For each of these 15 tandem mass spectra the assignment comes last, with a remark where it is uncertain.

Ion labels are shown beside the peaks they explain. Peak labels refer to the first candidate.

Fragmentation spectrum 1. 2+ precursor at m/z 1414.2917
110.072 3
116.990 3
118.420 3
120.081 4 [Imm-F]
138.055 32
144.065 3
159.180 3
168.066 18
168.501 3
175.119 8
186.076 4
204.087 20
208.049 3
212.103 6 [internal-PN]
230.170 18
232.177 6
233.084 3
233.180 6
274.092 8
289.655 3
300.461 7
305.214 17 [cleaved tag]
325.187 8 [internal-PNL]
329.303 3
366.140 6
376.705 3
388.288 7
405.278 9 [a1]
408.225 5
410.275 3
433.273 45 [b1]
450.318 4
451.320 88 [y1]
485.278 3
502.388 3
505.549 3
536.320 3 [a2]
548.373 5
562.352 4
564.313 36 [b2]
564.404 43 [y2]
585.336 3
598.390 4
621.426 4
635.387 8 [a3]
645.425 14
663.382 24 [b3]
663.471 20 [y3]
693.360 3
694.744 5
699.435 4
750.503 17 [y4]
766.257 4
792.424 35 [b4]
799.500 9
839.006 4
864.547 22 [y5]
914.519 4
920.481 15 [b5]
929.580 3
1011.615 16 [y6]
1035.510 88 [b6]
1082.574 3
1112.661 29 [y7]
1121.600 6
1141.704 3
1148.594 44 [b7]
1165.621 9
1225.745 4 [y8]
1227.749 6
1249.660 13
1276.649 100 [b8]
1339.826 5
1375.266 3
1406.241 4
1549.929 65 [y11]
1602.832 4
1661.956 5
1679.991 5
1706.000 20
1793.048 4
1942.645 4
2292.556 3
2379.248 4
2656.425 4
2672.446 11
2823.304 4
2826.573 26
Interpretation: (+304.21)-QMVEQDIQPNLLTFNSVLK(+304.21) picked at isotope +2
Probability correct: 99%
Modifications: a TMTpro tag on the N-terminus and a TMTpro tag on K19
Calculated monoisotopic mass: 2824.5654 Da
Observed mass: 2826.569 Da (M+2 peak)
Residues the ladder does not order: P9-L11

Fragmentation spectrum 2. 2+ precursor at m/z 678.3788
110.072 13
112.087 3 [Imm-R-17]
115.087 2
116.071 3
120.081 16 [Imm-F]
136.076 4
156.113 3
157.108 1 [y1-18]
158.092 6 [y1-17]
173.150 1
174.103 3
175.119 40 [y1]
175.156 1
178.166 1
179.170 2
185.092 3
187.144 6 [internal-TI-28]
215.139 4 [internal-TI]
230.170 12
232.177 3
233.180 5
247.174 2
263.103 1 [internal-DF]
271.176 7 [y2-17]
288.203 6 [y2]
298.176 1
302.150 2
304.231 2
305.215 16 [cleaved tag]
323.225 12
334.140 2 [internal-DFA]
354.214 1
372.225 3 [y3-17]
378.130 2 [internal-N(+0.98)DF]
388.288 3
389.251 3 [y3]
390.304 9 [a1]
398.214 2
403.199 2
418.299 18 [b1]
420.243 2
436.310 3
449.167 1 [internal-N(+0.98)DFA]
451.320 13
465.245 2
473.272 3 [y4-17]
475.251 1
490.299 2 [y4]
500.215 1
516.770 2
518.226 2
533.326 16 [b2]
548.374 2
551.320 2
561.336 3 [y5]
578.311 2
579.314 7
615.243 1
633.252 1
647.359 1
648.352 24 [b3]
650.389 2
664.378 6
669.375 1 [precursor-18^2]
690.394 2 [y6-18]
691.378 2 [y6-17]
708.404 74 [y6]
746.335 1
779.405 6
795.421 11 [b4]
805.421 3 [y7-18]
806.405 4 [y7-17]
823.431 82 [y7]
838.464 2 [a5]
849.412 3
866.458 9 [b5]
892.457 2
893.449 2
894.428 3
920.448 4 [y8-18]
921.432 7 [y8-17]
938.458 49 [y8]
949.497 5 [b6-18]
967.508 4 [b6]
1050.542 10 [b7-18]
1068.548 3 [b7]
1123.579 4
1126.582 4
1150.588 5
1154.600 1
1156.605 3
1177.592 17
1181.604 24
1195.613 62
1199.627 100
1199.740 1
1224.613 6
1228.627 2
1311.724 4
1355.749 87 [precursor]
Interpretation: (+304.21)-LN(+0.98)DFATTIR
Probability correct: 99%
Modifications: a TMTpro tag on the N-terminus and deamidation on N2
Calculated monoisotopic mass: 1354.7417 Da
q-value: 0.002
Observed mass: 1354.743 Da
Residues the ladder does not order: none

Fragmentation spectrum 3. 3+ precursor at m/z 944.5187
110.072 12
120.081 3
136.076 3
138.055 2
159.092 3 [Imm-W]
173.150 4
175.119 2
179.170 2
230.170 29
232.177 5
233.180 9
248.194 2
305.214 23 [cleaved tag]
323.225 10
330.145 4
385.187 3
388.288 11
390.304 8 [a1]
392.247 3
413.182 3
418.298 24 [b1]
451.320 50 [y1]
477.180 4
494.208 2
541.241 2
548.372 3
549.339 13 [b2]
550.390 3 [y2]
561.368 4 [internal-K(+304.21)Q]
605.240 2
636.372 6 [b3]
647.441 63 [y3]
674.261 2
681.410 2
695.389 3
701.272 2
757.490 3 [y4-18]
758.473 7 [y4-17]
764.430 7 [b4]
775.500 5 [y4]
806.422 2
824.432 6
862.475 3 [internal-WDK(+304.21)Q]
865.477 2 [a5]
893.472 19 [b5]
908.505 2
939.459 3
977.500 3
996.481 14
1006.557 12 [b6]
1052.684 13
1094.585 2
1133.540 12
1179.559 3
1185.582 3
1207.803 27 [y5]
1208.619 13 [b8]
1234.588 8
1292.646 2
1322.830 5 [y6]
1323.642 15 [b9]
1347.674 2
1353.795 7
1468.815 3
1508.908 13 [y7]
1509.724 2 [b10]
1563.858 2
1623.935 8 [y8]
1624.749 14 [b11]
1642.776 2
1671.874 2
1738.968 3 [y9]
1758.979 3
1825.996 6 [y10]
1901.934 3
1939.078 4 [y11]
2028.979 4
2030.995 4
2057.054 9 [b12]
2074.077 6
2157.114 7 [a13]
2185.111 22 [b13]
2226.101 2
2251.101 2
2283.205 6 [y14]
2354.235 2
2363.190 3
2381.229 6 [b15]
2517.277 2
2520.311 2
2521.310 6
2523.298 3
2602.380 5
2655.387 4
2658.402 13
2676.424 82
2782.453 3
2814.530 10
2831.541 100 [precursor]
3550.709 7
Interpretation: (+304.21)-LMSQEISDDWDK(+304.21)QPVK(+304.21)
Probability correct: 99%
Modifications: a TMTpro tag on the N-terminus, a TMTpro tag on K12 and a TMTpro tag on K16
Calculated monoisotopic mass: 2830.5357 Da
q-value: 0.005
Observed mass: 2830.534 Da
Residues the ladder does not order: none

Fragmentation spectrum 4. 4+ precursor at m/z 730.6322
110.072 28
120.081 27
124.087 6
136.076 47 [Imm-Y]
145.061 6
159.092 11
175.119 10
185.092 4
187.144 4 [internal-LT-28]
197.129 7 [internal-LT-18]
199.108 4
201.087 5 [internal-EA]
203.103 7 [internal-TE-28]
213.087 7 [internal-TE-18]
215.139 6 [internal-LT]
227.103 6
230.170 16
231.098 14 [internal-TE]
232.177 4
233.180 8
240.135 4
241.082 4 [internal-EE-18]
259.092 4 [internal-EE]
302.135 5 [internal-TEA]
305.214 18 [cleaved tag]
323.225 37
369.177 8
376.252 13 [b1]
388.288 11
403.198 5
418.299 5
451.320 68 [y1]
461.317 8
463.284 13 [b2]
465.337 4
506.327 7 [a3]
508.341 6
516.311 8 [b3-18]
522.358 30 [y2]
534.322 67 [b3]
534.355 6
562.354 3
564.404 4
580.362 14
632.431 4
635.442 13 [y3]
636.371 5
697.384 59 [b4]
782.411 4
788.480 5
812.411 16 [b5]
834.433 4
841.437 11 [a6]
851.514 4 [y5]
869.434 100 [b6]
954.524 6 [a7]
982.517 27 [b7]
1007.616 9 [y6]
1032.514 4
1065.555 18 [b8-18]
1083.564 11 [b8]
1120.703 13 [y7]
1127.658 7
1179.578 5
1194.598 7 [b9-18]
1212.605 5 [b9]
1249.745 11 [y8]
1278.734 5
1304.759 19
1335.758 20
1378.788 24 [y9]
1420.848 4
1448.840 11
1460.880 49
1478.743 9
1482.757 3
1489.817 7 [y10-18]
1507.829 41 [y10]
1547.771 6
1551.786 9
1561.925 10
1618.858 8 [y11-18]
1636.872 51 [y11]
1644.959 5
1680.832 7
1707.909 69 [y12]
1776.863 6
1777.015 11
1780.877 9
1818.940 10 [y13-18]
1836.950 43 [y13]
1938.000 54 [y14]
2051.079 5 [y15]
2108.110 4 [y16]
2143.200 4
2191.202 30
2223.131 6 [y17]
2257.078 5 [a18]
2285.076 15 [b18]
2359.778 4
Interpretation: (+304.21)-ASAYN(+0.98)GLTEAEEEELRSELAK(+304.21)
Probability correct: 99%
Modifications: a TMTpro tag on the N-terminus, deamidation on N5 and a TMTpro tag on K21
Calculated monoisotopic mass: 2918.5006 Da
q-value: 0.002
Observed mass: 2918.500 Da
Residues the ladder does not order: S17-E18

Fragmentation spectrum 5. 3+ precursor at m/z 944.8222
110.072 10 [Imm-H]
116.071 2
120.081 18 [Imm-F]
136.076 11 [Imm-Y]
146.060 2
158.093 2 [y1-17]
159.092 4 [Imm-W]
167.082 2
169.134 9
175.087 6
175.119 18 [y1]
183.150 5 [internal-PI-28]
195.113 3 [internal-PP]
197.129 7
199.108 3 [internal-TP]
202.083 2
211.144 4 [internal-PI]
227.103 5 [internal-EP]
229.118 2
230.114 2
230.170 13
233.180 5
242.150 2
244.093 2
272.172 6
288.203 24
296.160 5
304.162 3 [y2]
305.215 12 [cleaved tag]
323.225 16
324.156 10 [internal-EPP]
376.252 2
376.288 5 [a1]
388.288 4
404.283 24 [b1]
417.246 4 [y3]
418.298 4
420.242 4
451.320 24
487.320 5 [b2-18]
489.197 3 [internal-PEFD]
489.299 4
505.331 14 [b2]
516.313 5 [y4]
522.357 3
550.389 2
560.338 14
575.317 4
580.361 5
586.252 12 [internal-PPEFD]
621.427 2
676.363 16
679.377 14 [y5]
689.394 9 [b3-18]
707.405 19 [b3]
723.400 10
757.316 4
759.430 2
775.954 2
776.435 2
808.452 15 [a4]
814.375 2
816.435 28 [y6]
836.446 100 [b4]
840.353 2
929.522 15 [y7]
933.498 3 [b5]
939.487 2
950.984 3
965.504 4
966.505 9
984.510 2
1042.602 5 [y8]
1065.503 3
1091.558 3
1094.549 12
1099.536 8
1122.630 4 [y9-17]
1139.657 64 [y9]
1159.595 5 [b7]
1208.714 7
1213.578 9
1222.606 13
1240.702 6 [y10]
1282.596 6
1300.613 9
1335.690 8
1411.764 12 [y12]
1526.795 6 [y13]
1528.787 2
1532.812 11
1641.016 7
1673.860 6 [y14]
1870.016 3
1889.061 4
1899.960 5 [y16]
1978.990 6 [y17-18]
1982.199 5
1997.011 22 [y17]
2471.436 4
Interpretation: (+304.21)-VTW(+15.99)EPPEFDGNTPILHYVLER
Probability correct: 90%
Modifications: a TMTpro tag on the N-terminus and oxidation on W3
Calculated monoisotopic mass: 2831.4455 Da
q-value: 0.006
Observed mass: 2831.445 Da
Residues the ladder does not order: P6-E7, G10-N11

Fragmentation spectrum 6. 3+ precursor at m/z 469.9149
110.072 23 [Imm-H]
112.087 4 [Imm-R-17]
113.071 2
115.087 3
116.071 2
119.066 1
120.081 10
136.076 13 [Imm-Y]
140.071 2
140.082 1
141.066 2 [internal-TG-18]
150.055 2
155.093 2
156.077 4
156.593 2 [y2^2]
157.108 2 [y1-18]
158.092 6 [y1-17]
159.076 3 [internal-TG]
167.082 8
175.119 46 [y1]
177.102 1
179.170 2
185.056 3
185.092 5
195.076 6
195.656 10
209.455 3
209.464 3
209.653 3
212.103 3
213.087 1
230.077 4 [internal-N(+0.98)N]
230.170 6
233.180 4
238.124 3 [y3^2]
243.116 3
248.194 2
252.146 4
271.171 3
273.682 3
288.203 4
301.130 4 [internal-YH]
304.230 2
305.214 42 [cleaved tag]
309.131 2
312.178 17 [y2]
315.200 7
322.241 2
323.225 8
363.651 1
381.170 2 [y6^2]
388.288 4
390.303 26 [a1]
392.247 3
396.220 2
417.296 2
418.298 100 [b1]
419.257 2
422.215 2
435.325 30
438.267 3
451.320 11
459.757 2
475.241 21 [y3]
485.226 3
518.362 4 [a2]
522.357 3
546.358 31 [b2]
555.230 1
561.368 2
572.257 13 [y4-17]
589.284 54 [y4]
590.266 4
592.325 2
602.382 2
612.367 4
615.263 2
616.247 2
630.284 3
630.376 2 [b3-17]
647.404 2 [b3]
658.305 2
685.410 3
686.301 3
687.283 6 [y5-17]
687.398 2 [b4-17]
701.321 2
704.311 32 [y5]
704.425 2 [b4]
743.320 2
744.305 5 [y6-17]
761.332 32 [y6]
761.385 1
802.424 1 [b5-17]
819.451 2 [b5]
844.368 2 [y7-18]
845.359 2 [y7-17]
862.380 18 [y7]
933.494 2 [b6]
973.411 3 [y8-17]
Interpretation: (+304.21)-LQTGN(+0.98)NYHR
Probability correct: 98%
Modifications: a TMTpro tag on the N-terminus and deamidation on N5
Calculated monoisotopic mass: 1406.7227 Da
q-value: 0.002
Observed mass: 1406.723 Da
Residues the ladder does not order: none

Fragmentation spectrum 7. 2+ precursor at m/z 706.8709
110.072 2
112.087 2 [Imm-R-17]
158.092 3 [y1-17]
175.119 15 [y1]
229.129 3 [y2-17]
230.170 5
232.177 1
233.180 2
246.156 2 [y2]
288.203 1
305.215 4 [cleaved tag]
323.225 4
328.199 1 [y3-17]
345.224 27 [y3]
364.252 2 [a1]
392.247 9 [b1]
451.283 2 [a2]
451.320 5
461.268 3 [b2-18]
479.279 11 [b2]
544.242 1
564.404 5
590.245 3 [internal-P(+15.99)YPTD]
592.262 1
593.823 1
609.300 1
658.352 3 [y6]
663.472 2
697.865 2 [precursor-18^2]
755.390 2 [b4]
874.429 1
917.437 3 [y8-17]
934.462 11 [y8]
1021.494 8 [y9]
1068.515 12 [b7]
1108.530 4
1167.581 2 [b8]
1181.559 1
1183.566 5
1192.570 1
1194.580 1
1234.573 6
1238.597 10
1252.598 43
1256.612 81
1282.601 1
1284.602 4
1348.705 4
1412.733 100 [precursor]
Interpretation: (+304.21)-SSP(+15.99)YPTDVAR
Probability correct: 75%
Other candidates: another sequence or form (25%)
Observed mass: 1411.727 Da

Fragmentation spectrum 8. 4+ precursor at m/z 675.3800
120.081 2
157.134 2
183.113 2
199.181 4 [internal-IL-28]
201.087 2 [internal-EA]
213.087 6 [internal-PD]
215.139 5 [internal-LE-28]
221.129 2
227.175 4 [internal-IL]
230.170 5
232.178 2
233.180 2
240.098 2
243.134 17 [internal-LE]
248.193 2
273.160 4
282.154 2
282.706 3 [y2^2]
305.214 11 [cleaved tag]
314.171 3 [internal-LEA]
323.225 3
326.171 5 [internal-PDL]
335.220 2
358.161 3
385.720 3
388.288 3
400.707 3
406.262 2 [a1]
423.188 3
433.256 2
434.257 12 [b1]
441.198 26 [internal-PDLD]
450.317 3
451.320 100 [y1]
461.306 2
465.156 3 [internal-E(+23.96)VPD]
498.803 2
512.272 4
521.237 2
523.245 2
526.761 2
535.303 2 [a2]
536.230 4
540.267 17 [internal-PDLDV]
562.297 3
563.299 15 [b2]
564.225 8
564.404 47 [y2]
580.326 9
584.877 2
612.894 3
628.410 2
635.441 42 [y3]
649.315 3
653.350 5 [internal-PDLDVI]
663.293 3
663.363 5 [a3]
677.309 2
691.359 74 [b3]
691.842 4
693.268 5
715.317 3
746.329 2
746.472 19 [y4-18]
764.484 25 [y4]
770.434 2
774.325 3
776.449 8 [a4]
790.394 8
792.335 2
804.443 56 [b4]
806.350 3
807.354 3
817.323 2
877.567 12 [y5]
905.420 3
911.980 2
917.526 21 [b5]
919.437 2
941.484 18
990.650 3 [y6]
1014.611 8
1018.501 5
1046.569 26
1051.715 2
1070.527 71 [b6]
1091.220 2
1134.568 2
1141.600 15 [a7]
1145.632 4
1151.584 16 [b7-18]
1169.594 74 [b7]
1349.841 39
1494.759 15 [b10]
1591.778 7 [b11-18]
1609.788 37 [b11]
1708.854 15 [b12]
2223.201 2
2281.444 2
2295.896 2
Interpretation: (+304.21)-EEQILEVPDLDVILEALK(+304.21) and an aluminium ion in place of three protons (+23.958 Da), position not fixed by the fragments
Probability correct: 90%
Observed mass: 2697.491 Da

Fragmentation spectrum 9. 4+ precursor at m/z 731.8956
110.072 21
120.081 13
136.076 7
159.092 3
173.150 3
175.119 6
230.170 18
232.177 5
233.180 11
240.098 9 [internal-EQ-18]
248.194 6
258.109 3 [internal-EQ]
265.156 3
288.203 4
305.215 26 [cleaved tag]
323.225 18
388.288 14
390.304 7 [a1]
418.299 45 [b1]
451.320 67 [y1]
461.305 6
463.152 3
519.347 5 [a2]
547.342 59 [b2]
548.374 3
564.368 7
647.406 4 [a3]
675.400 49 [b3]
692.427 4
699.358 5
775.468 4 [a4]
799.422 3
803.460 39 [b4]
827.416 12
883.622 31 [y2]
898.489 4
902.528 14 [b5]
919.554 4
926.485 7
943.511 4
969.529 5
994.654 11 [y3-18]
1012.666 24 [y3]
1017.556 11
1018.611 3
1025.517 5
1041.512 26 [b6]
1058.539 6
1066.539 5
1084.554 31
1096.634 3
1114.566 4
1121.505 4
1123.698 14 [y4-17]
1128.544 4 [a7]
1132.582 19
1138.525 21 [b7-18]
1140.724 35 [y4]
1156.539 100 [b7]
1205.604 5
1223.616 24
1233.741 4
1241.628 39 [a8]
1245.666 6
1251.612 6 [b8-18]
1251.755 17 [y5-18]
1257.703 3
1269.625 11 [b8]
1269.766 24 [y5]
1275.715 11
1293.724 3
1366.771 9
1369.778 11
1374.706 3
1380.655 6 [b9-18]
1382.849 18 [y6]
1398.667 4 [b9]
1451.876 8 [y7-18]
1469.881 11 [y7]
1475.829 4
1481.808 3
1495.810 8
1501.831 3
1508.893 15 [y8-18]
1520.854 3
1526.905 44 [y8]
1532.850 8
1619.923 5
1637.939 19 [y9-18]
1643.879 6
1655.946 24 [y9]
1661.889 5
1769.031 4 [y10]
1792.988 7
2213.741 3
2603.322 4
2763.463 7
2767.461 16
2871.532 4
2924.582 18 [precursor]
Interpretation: (+304.21)-LEQQVDDLEGSLEQEK(+304.21)K(+304.21), carrying an aluminium ion in place of three protons (+23.958 Da) at an undetermined site
Probability correct: 90%
Observed mass: 2923.553 Da

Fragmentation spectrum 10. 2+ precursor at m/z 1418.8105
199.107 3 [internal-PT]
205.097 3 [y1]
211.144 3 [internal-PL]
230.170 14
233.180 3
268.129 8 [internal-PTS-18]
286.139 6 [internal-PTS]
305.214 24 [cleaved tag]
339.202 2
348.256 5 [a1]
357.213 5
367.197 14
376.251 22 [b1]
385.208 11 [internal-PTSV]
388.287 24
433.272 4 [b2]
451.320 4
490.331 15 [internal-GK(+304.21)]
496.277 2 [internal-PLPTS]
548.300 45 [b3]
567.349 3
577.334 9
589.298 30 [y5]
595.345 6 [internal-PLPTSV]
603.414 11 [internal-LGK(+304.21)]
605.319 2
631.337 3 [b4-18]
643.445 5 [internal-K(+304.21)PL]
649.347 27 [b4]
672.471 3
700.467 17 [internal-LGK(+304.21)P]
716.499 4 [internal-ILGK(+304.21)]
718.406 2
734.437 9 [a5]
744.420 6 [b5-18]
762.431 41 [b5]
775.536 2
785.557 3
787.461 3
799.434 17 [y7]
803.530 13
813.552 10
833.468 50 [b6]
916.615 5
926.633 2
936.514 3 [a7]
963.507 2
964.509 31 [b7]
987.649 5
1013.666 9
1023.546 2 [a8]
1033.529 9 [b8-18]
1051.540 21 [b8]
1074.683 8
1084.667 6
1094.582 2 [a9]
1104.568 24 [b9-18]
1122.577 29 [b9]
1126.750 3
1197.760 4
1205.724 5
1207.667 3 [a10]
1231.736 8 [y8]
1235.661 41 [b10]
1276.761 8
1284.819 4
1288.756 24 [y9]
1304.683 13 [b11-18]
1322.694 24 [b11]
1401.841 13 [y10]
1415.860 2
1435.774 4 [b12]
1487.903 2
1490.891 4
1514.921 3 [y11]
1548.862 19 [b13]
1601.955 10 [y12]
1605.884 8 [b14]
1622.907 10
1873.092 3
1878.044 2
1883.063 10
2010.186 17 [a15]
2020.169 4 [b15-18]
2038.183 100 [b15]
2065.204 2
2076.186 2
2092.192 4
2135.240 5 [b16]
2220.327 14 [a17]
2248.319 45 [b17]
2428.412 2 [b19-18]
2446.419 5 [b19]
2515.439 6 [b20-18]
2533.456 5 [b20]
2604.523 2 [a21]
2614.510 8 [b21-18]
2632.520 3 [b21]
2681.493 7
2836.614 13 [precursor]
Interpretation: (+304.21)-AGDTIAMSAISILGK(+304.21)PLPTSVW
Probability correct: 99%
Modifications: a TMTpro tag on the N-terminus and a TMTpro tag on K15
Calculated monoisotopic mass: 2835.6065 Da
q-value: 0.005
Observed mass: 2835.606 Da
Residues the ladder does not order: P18-T19

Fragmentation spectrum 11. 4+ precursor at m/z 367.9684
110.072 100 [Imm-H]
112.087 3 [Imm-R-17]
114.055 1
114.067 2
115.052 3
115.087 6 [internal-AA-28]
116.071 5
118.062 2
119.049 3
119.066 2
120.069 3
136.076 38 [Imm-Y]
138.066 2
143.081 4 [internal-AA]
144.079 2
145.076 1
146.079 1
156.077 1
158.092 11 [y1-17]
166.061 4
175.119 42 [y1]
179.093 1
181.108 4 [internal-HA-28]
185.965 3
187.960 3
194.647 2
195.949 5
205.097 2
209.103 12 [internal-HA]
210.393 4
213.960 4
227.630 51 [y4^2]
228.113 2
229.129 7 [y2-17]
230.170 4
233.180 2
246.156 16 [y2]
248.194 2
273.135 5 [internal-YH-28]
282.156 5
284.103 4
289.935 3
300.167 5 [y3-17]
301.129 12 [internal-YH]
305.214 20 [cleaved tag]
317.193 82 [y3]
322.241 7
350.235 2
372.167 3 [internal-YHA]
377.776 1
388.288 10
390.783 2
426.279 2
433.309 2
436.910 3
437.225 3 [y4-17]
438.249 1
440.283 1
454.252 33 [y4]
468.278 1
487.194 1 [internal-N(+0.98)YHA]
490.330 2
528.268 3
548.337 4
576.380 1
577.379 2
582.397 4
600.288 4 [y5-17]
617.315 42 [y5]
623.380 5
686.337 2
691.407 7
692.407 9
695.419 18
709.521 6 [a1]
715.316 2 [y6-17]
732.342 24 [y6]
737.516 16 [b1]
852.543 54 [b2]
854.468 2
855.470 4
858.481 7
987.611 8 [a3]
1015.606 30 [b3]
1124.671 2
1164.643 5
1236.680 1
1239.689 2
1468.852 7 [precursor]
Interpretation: (+304.21)-K(+304.21)N(+0.98)YHAAR
Probability correct: 99%
Modifications: a TMTpro tag on the N-terminus, a TMTpro tag on K1 and deamidation on N2
Calculated monoisotopic mass: 1467.8443 Da
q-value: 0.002
Observed mass: 1467.844 Da
Residues the ladder does not order: none

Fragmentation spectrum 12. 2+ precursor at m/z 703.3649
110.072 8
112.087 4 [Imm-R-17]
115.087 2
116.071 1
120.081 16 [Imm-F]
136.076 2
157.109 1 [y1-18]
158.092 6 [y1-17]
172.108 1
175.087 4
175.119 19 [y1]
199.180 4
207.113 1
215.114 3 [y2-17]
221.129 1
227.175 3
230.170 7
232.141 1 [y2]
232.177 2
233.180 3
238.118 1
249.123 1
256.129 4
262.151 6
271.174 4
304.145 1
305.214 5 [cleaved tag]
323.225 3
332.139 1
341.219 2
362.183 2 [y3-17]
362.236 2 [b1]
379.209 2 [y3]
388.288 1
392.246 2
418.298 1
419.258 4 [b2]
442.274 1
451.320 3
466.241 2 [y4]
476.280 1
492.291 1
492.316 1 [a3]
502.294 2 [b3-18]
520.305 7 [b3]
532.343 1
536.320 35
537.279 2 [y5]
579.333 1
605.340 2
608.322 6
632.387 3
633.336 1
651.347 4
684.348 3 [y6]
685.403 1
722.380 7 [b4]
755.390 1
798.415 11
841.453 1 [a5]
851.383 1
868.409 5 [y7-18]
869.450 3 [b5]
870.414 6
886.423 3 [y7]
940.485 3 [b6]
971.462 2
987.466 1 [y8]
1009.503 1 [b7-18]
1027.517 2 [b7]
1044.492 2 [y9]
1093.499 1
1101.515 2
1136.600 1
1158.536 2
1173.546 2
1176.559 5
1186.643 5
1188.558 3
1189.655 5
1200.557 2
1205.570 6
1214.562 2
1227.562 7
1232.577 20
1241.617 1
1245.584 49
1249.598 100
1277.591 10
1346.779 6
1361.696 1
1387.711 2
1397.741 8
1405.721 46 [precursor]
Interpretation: (+304.21)-GGTW(+15.99)FASFGR
Probability correct: 75%
Other candidates: another sequence or form (25%)
Observed mass: 1404.715 Da

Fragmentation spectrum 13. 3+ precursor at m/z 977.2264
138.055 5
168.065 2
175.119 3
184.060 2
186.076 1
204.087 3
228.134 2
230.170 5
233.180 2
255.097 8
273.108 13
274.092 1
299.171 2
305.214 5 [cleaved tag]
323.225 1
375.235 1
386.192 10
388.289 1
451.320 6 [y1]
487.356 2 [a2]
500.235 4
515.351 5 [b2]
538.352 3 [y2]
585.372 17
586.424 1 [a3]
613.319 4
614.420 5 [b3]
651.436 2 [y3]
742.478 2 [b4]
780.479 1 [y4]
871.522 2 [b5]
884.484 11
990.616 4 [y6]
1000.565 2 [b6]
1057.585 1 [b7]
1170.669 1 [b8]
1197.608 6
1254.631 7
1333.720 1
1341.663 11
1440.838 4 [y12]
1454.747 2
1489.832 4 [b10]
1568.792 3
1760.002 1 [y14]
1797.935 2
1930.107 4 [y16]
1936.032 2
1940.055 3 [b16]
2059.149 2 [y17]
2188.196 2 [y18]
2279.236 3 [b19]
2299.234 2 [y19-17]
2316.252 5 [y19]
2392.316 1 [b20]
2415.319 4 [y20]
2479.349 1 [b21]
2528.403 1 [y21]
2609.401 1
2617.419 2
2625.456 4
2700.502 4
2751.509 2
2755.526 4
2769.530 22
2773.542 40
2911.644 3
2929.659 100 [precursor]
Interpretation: (+304.21)-PLVQEEGIYRPGPAGAPLELSK(+304.21)
Probability correct: 99%
Modifications: a TMTpro tag on the N-terminus and a TMTpro tag on K22
Calculated monoisotopic mass: 2928.6570 Da
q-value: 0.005
Observed mass: 2928.657 Da
Residues the ladder does not order: Y9-R10, P11-A16, P17-L18

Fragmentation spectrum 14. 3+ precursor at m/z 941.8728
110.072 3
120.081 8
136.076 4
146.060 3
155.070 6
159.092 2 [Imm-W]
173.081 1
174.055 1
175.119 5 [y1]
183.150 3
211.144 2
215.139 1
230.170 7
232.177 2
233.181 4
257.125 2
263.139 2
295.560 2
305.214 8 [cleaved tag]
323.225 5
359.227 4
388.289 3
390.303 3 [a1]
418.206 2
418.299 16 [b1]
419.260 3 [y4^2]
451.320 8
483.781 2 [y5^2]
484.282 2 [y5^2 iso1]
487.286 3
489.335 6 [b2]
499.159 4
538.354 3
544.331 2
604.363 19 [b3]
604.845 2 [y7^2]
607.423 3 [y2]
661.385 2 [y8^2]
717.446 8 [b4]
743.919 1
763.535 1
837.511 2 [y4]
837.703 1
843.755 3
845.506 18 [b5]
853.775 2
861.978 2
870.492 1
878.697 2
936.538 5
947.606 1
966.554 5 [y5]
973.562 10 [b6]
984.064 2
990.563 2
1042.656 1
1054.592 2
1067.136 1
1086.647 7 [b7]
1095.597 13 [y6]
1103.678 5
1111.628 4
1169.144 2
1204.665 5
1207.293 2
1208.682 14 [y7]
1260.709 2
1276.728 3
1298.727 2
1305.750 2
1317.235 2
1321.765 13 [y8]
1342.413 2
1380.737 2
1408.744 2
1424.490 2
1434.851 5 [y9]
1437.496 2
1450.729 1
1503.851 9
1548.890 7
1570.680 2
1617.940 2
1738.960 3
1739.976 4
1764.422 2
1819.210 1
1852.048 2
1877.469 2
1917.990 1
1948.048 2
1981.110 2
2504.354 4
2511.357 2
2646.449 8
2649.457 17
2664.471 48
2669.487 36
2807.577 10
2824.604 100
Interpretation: (+304.21)-LADLQQLWN(+0.98)LLIEETEK(+304.21)R picked at isotope +2
Probability correct: 60%
Other candidates: (+304.21)-LADLQQLWNLLIEETEK(+304.21)R picked at isotope +3 (30%)
Either deamidation, or the instrument picked a heavier isotope.
Observed mass: 2822.597 Da (M+2 peak)

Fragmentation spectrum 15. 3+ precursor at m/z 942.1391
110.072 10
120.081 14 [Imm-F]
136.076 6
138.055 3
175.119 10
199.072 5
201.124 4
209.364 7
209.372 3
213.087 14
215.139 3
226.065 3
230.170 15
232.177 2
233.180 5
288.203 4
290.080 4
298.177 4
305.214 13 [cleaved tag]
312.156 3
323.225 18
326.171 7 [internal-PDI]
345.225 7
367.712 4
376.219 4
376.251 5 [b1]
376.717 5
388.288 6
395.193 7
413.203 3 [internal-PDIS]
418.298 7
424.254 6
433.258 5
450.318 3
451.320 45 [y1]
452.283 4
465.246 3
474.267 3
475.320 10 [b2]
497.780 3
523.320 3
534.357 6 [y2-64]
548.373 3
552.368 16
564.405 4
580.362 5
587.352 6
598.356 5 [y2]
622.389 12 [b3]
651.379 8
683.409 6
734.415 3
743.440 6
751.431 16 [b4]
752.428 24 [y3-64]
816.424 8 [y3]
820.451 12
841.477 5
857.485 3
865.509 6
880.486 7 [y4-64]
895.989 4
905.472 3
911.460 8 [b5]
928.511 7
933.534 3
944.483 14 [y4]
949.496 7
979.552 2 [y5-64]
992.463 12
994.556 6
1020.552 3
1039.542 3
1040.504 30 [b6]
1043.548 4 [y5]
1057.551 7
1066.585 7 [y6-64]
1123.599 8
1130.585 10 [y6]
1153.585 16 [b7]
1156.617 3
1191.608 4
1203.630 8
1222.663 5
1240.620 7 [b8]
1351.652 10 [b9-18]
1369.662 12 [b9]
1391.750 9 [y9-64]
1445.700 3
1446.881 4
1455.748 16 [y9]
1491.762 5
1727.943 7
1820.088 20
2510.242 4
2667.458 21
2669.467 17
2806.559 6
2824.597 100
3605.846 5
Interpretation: (+304.21)-AVFEC(+57.02)EISEPDISVQW(+31.99)M(+15.99)K(+304.21)
Probability correct: 90%
Modifications: a TMTpro tag on the N-terminus, carbamidomethylation on C5, dioxidation on W16, oxidation on M17 and a TMTpro tag on K18
Calculated monoisotopic mass: 2823.3956 Da
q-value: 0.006
Observed mass: 2823.395 Da
Residues the ladder does not order: P10-I12

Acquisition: Material from Python bivittatus was analysed. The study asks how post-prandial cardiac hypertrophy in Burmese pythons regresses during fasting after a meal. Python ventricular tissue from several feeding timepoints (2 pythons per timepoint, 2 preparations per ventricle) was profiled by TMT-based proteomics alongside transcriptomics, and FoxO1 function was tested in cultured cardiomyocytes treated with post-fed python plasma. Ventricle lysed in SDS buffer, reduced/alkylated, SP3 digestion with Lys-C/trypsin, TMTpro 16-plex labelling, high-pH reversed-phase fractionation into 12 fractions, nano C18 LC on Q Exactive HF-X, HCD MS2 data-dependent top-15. Protein cleavage by trypsin. The mass spectrometer used for acquisition was Q Exactive HF-X. Fragments with a clear isotope pattern were recalculated as singly charged ions.